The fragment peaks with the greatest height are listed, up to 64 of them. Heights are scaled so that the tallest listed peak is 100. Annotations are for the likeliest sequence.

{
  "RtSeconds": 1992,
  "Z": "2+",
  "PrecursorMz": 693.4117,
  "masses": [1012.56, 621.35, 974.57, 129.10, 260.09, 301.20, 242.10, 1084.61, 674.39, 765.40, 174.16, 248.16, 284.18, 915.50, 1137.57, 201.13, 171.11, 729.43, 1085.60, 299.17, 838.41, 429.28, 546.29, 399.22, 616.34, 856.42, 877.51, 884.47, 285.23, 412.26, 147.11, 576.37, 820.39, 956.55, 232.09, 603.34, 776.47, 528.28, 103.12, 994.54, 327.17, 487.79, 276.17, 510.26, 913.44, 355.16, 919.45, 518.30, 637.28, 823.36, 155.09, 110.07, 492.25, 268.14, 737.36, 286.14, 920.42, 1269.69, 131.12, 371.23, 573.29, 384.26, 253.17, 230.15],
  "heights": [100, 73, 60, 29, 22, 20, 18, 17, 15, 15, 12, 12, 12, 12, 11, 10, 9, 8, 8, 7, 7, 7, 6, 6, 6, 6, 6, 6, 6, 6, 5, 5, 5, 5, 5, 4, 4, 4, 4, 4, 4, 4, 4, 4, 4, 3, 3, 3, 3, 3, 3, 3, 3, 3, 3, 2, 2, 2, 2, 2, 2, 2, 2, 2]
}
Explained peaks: y_1+ +K = 147.11, y_4+ +KPG = 429.28, y_7+ +SIF = 776.47, y_8+ +T = 877.51, y_9+ +P = 974.57, y_9++ = 487.79, b_2+ +IG = 171.11, b_4+ +IQ = 412.26, y_1-H2O+ = 129.10, y_9-H2O+ = 956.55, y_10-H2O+ = 1084.61, y_10-NH3+ = 1085.60, a_4+ = 384.26, internal-PTS = 286.14, internal-GIQ = 299.17, internal-PTSIF = 546.29, internal-PTSIFK = 674.39
Plausible peptides:
#1 IGIQPTSIFKPGK (very high)
Theoretical neutral mass: 1384.8078 Da | Bond coverage: 6 of 12 | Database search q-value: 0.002 | Residues the ladder does not order: I1-G2, I3-Q4, S7-F9, K10-G12

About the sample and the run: enzyme=trypsin.